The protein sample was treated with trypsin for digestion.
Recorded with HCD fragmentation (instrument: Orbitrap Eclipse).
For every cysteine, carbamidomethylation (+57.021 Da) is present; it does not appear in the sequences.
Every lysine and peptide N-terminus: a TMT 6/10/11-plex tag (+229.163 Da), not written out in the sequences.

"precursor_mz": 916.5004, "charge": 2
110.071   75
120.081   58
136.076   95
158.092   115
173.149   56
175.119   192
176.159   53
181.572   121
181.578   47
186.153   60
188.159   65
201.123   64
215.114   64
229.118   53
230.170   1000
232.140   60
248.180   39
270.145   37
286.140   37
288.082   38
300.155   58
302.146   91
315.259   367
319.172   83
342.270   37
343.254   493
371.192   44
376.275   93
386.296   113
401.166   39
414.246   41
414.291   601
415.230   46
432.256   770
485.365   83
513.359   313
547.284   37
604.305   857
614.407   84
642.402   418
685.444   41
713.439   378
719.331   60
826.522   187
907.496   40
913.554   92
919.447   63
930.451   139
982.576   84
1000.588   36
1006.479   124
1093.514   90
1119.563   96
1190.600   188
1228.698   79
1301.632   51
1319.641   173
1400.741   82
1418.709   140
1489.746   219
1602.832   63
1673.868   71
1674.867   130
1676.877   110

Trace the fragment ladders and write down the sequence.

The 2+ precursor ion, m/z 916.5004, has neutral mass 1830.986 Da.

The y series goes from the C-terminus, and its starting value is water plus a proton (19.018):
y1 175.119: +156.101 = R
y2 232.140: +57.021 = G
y3 319.172: +87.032 = S
y4 432.256: +113.084 = L/I
y5 547.284: +115.028 = D
y6 604.305: +57.021 = G
y7 719.331: +115.026 = D
y9 919.447: +200.116 = possibly L/I + S, or T + V
y10 1006.479: +87.032 = S
y11 1119.563: +113.084 = L/I
y12 1190.600: +71.037 = A
y13 1319.641: +129.041 = E
y14 1418.709: +99.068 = V
y15 1489.746: +71.037 = A
The last y ion falls 342.25 short of MH+, which corresponds to L/I with the terminal +229.16

b series, read from the N-terminus, beginning at a proton (1.007):
b1 343.254: +342.247 = L/I with the terminal +229.16
b2 414.291: +71.037 = A
b3 513.359: +99.068 = V
b4 642.402: +129.043 = E
b5 713.439: +71.037 = A
b6 826.522: +113.083 = L/I
b7 913.554: +87.032 = S
b8 1000.588: +87.034 = S
b10 1228.698: +228.110 = possibly D + L/I, or E + V, or M + P
b12 1400.741: +172.043 = possibly D + G

Between the cleavages of b 1000.588 and y 719.331, by the precursor mass: 113.08 = L/I

The spectrum is assigned to LAVEALSSLDGDLSGR, calculated mass 1830.989 Da. The ladders do not distinguish L from I.

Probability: 99%
Assignments: 175.119 y1+; 232.140 y2+; 319.172 y3+; 432.256 y4+; 547.284 y5+; 604.305 y6+; 719.331 y7+; 919.447 y9+; 1006.479 y10+; 1119.563 y11+; 1190.600 y12+; 1319.641 y13+; 1418.709 y14+; 1489.746 y15+; 343.254 b1+; 414.291 b2+; 513.359 b3+; 642.402 b4+; 713.439 b5+; 826.522 b6+; 913.554 b7+; 1000.588 b8+; 1228.698 b10+; 1400.741 b12+; 158.092 y1-NH3+; 215.114 y2-NH3+; 302.146 y3-NH3+; 414.246 y4-H2O+; 415.230 y4-NH3+; 1301.632 y13-H2O+; 982.576 b8-H2O+; 315.259 a1+; 386.296 a2+; 485.365 a3+; 614.407 a4+; 685.444 a5+; 907.496 parent-H2O++; 201.123 int. LS; 229.118 int. VE; 286.140 int. LDG; 288.082 int. DGD; 300.155 int. AVE; 371.192 int. AVEA; 401.166 int. LDGD; 230.170 cleaved tag